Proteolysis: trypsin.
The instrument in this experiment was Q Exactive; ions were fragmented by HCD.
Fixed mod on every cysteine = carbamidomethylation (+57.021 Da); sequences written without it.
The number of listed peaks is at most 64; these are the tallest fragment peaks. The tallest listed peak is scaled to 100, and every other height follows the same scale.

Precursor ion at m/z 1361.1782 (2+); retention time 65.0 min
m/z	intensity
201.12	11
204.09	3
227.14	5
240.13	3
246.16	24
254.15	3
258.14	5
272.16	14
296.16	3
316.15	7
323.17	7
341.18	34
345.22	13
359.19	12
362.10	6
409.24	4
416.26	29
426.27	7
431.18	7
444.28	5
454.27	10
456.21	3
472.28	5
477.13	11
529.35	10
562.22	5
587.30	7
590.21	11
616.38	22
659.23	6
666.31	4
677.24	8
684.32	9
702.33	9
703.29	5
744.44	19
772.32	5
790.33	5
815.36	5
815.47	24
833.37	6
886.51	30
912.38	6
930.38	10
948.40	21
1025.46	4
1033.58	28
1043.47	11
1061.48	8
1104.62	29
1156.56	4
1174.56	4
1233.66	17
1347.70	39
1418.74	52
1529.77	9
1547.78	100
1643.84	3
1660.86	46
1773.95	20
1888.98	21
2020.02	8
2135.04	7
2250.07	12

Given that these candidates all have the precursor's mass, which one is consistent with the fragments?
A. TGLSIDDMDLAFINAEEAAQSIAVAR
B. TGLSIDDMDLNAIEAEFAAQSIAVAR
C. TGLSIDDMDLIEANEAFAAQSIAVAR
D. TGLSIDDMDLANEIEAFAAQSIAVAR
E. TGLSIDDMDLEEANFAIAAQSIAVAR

TGLSIDDMDLIEANEAFAAQSIAVAR (C). Count the b and y ions that match: 22 for A, 24 for B, 29 for C, 25 for D and 22 for E.

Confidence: 99%
Matched peaks: 246.16: y2 | 345.22: y3 | 416.26: y4 | 529.35: y5 | 616.38: y6 | 744.44: y7 | 815.47: y8 | 886.51: y9 | 1033.58: y10 | 1104.62: y11 | 1233.66: y12 | 1347.70: y13 | 1418.74: y14 | 1547.78: y15 | 1660.86: y16 | 1773.95: y17 | 1888.98: y18 | 2020.02: y19 | 2135.04: y20 | 2250.07: y21 | 272.16: b3 | 359.19: b4 | 472.28: b5 | 587.30: b6 | 702.33: b7 | 833.37: b8 | 948.40: b9 | 1061.48: b10 | 1174.56: b11 | 1529.77: y15-H2O | 1643.84: y16-NH3 | 254.15: b3-H2O | 341.18: b4-H2O | 454.27: b5-H2O | 684.32: b7-H2O | 815.36: b8-H2O | 930.38: b9-H2O | 1043.47: b10-H2O | 1156.56: b11-H2O | 444.28: a5 | 201.12: int(LS) | 240.13: int(GLS-H2O) | 258.14: int(GLS) | 316.15: int(SID) | 362.10: int(DDM) | 431.18: int(SIDD) | 477.13: int(DDMD)